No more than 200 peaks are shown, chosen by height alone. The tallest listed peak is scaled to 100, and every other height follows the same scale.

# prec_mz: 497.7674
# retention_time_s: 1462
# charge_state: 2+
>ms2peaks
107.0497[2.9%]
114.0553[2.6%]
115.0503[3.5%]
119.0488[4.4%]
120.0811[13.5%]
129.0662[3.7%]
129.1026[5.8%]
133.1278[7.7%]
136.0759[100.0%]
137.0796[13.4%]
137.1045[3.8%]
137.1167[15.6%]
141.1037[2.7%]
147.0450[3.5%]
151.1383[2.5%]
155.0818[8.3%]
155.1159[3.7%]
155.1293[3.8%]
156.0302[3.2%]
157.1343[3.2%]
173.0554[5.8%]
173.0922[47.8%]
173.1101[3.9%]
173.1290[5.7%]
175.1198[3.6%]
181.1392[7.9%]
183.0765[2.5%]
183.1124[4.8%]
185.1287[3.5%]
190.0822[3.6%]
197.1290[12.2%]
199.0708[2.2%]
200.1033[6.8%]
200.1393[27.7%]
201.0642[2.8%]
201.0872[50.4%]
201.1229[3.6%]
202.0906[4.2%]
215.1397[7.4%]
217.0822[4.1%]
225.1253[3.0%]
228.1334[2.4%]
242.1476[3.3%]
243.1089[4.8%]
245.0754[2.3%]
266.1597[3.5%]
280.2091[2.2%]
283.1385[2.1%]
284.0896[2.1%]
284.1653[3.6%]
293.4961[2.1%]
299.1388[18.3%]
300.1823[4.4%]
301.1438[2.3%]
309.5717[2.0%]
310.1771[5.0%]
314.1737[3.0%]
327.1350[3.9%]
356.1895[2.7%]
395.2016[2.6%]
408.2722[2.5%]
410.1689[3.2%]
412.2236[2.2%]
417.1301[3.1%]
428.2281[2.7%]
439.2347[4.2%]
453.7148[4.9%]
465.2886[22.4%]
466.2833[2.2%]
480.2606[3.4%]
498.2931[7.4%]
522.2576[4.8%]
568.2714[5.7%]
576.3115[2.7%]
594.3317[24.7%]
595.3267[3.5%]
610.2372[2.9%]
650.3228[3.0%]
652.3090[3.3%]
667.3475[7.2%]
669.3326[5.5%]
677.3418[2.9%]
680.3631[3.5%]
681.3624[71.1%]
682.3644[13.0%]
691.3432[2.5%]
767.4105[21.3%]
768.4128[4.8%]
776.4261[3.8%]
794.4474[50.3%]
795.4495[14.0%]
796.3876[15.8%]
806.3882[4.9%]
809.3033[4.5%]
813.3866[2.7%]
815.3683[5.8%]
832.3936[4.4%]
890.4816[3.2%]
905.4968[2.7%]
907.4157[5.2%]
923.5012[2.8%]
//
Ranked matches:
#1 AELSEGQVR[Label:13C(6)] (99%)
Chemical formula: C34[13C]6H69N13O16; Matched intensity: 39%; Bond coverage: 8 of 8; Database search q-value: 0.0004; Order not shown by the fragments: none
Assigned peaks: a2 at 173.0922; y1 at 181.1392; b2-H2O at 183.0765; b2 at 201.0872; b2 isotope at 202.0906; y2 at 280.2091; b3 at 314.1737; y3 at 408.2722; y4 at 465.2886; y5 at 594.3317; y6 at 681.3624; y6 isotope at 682.3644; y7 at 794.4474; y7 isotope at 795.4495; b8-H2O at 796.3876; y8 at 923.5012

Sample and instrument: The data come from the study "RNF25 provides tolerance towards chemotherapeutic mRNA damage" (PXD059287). Taxon: Homo sapiens. Conditions of this sample: strain: HAP1; material: cells; dose: 5 µM; time: 4 hours; extract: diGly (ubiquitin remnant) peptide enrichment. Digested with trypsin. Spectra from Q Exactive Plus, fragmentation method HCD.